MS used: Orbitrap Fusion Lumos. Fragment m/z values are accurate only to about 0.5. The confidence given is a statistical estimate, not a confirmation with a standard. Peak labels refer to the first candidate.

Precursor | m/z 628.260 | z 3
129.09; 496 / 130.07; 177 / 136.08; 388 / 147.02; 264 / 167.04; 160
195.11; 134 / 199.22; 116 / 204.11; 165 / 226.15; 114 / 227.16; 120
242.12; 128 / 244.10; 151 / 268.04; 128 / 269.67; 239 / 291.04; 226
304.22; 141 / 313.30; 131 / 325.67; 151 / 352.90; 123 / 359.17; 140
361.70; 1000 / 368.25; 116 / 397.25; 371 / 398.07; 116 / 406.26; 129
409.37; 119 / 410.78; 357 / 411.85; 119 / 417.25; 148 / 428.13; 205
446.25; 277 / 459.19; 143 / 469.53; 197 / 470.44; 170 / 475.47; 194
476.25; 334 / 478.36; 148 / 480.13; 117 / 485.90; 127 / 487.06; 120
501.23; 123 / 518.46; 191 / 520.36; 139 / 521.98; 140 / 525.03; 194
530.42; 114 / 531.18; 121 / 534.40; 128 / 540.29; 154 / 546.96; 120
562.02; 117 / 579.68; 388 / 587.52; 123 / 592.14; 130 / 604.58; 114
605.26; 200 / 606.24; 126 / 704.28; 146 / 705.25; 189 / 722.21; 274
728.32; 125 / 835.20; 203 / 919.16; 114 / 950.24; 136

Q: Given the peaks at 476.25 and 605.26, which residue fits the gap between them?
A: A difference of 129.01 is observed; it matches glutamate (E), residue mass 129.04.

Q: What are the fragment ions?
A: y_1 at 147.02; y_2 at 204.11; y_3 at 291.04; y_5 at 476.25; y_6 at 605.26; b_4++ at 269.67; b_5 at 705.25; b_6++ at 410.78; b_15+++ at 579.68; y_1-H2O at 129.09; y_5-NH3 at 459.19; b_5-H3PO4++ at 304.22; b_6-H3PO4++ at 361.70; y_7 or b_11++ at 704.28

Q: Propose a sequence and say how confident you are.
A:
#1 HREDS[Phospho]DVEMVENASGK (prob. 99%)

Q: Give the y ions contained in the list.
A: y1, y2, y3, y5 and y6.